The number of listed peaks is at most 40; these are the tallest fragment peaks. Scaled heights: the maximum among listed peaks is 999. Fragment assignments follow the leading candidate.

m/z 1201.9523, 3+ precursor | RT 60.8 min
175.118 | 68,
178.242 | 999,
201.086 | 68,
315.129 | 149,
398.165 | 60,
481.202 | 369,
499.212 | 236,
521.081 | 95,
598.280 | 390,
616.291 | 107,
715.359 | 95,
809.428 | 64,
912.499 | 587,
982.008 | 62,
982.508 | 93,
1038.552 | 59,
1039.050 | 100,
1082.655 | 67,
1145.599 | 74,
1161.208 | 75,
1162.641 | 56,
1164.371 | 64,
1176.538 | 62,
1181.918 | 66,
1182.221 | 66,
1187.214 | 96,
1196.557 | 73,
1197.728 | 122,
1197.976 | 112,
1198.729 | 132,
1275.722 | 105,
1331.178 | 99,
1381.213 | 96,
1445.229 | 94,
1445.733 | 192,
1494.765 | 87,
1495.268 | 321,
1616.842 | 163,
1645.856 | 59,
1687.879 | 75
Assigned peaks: y(1) at 175.118, int. AE at 201.086, b(3) at 315.129, b(4)-H2O at 398.165, b(5)-H2O at 499.212, b(6)-H2O at 598.280, b(6) at 616.291, b(7) at 715.359, y(7) at 912.499, y(17)++ at 982.008, y(17)++ isotope at 982.508, y(18)++ at 1038.552, y(18)++ isotope at 1039.050, y(20)++ at 1145.599, y(9) at 1162.641, y(10) at 1275.722, y(23)++ at 1331.178, y(25)++ at 1445.229, y(25)++ isotope at 1445.733, y(26)++ at 1494.765, y(13) at 1616.842, y(14) at 1687.879
Interpretation: (+43.01)-AAETTVVEVEEIVDIGAFAPEDIHIPQIYVHR
Est. probability: 35%
Alternative assignments: something unlisted 65%
Measured neutral mass: 3602.835 Da

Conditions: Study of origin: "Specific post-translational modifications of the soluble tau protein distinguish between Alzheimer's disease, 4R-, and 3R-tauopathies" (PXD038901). Sample source (organism): Homo sapiens. Sample details: material: post mortem brain cortex. Proteolytic enzyme: trypsin. The instrument in this experiment was Orbitrap Fusion Lumos; ions were fragmented by HCD.